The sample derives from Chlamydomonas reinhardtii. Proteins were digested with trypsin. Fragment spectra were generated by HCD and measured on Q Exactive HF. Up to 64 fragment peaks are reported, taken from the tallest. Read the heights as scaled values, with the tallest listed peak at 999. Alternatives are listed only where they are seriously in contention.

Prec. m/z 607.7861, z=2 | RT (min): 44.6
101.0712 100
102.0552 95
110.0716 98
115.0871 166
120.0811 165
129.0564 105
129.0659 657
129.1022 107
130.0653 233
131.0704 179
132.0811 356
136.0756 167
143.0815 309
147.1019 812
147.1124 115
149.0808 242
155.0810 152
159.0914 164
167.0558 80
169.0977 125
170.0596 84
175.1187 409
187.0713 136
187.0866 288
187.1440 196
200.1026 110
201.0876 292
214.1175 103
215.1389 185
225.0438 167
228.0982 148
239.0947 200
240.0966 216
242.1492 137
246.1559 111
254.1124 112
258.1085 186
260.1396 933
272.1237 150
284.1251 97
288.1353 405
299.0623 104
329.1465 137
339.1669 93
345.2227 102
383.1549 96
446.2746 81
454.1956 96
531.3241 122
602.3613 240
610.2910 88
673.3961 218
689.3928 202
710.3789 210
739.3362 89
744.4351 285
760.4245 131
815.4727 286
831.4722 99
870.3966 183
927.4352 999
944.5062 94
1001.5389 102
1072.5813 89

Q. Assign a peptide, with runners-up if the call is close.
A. TWGC(+57.02)TYTAVR
Confidence: near certain

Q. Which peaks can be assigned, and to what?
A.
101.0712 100 none
102.0552 95 none
110.0716 98 none
115.0871 166 none
120.0811 165 none
129.0564 105 none
129.0659 657 none
129.1022 107 none
130.0653 233 none
131.0704 179 none
132.0811 356 none
136.0756 167 immonium Y
143.0815 309 none
147.1019 812 none
147.1124 115 none
149.0808 242 none
155.0810 152 none
159.0914 164 immonium W
167.0558 80 none
169.0977 125 none
170.0596 84 none
175.1187 409 y1
187.0713 136 none
187.0866 288 none
187.1440 196 none
200.1026 110 none
201.0876 292 none
214.1175 103 none
215.1389 185 none
225.0438 167 none
228.0982 148 none
239.0947 200 none
240.0966 216 none
242.1492 137 none
246.1559 111 none
254.1124 112 none
258.1085 186 none
260.1396 933 a2
272.1237 150 none
284.1251 97 none
288.1353 405 b2
299.0623 104 none
329.1465 137 none
339.1669 93 none
345.2227 102 y3
383.1549 96 none
446.2746 81 y4
454.1956 96 none
531.3241 122 none
602.3613 240 none
610.2910 88 none
673.3961 218 none
689.3928 202 none
710.3789 210 y6
739.3362 89 none
744.4351 285 none
760.4245 131 none
815.4727 286 none
831.4722 99 none
870.3966 183 y7
927.4352 999 y8
944.5062 94 none
1001.5389 102 none
1072.5813 89 none